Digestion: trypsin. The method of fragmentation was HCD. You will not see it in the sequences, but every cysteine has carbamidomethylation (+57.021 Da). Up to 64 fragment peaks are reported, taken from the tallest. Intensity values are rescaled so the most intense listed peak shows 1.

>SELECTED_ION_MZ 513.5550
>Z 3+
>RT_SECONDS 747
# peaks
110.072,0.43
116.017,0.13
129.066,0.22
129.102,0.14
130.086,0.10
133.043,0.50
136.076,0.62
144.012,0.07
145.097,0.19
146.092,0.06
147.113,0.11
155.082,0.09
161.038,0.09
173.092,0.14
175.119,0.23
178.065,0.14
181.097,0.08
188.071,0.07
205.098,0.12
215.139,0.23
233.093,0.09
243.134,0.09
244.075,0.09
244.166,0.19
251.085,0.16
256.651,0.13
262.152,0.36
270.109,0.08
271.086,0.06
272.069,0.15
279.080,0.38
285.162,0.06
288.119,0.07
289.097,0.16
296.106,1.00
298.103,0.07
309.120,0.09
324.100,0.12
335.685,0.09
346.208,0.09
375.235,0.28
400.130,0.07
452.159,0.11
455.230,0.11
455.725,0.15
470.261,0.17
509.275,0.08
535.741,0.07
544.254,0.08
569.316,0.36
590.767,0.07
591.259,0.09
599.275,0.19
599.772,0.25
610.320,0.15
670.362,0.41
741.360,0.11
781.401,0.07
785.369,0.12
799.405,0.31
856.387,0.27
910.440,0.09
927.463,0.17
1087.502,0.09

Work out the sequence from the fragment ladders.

The precursor at m/z 513.5550, charge 3+, has a neutral mass of 1537.643 Da.

The y ladder begins at 19.018 (water plus a proton) and is read from the C-terminus:
y1 175.119: +156.101 = R
y2 262.152: +87.033 = S
y3 375.235: +113.083 = L/I
y5 569.316: +194.081 = perhaps G + H (order unknown)
y6 670.362: +101.046 = T
y7 799.405: +129.043 = E
y8 927.463: +128.058 = Q
y9 1087.502: +160.039 = C(+57.02)
Step from the final y ion to the whole peptide (MH+): 451.15 = unidentified residues

The b ladder begins at 1.007 (a proton) and is read from the N-terminus:
b2 324.100: +323.093 = perhaps C(+57.02) + Y (order unknown)
b3 452.159: +128.059 = Q

These steps get as far as [323.093]QCQET[194.081]LSR, leaving the gaps open. Mass does not tell L from I, so L stands for either.

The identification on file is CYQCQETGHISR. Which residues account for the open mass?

323.093 Da is C(+57.02)Y, whose residues add up to 323.094.
194.081 Da is GH, whose residues add up to 194.080.
Total: 1537.640 Da calculated, 1537.643 Da from the precursor.

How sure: 99%
What each peak is: 110.07 = H immonium, 133.04 = a1, 136.08 = Y immonium, 175.12 = y1, 256.65 = y4++, 262.15 = y2, 270.11 = int. ETG-H2O, 285.16 = y5++, 288.12 = int. ETG, 289.10 = int. QC, 296.11 = a2, 324.10 = b2, 335.69 = y6++, 375.24 = y3, 452.16 = b3, 455.23 = y8-H2O++, 455.73 = y8-NH3++, 535.74 = y9-NH3++, 544.25 = y9++, 569.32 = y5, 599.28 = y10-H2O++, 599.77 = y10-NH3++, 670.36 = y6, 781.40 = y7-H2O, 799.41 = y7, 910.44 = y8-NH3, 927.46 = y8, 1087.50 = y9